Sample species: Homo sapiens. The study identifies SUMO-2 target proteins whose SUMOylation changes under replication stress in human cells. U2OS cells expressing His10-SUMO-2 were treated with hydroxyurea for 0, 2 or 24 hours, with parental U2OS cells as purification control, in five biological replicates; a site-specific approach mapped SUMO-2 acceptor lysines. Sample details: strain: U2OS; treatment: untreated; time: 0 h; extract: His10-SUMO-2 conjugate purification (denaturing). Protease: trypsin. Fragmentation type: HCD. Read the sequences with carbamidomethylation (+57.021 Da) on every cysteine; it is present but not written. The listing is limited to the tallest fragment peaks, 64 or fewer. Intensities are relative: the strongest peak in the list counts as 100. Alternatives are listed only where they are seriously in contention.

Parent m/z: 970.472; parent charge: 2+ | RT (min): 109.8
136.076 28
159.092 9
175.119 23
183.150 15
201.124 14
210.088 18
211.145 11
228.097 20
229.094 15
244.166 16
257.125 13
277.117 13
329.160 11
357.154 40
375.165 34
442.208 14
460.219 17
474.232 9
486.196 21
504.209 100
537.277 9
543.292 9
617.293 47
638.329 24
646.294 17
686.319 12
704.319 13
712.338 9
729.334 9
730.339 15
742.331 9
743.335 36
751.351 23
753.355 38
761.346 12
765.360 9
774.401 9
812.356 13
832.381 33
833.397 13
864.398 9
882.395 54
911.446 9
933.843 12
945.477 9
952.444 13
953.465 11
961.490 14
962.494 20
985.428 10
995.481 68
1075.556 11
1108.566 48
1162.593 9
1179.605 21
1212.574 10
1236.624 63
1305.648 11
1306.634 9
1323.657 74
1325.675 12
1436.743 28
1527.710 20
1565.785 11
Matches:
- [+43.0058]-PSFELSGALLEDTNTFR | 0.99
Intensity explained: 68%; Bond coverage: 13 of 16; Species: Homo sapiens; Stretches of unproven order: P1-S2, N14-F16
Marked peaks:
y1+ 175.119
internal LS 201.124
b2-H2O+ 210.088
b2+ 228.097
internal FE 277.117
b3-H2O+ 357.154
b3+ 375.165
b4-H2O+ 486.196
b4+ 504.209
y4+ 537.277
b5+ 617.293
y5+ 638.329
b6-H2O+ 686.319
b6+ 704.319
b7-H2O+ 743.335
y6+ 753.355
b7+ 761.346
y14-H2O++ 774.401
b8+ 832.381
y7-H2O+ 864.398
y7+ 882.395
b9+ 945.477
y8+ 995.481
y9+ 1108.566
y10+ 1179.605
y11+ 1236.624
y12-H2O+ 1305.648
y12-NH3+ 1306.634
y12+ 1323.657
y13+ 1436.743
y14+ 1565.785